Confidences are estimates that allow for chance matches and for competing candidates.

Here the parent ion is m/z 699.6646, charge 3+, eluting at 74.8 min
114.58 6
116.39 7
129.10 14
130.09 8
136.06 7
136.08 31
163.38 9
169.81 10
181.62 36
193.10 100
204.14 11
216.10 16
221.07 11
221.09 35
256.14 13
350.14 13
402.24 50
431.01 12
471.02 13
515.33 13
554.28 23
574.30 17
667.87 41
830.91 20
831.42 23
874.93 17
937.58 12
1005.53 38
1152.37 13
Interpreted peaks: [(204.14, "y2"), (402.24, "y4"), (515.33, "y5"), (1005.53, "y9"), (830.91, "y14^2"), (221.09, "b2"), (350.14, "b3"), (129.10, "y1-H2O"), (130.09, "y1-NH3"), (193.10, "a2"), (136.08, "imm Y"), (831.42, "y14^2+i")]
Shortlist:
  GYESPWDEKPYETLPTGK: 0.90
PTMs: none | Molecular formula: C96H137N21O32 | Precursor mass error: -0.9 ppm | Explained intensity: 58% | Bond coverage: 7 of 17 | Precursor neutral mass: 2095.972 Da

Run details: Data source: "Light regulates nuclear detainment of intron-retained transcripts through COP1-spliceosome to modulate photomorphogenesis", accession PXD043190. Sample source (organism): Arabidopsis thaliana. The sample: genotype: DCS3 overexpression (HA tag); treatment: immunoprecipitation bait DCS3 (HA tag). For digestion, trypsin was used. The mass spectrometer used was Orbitrap Fusion, with HCD as the fragmentation method.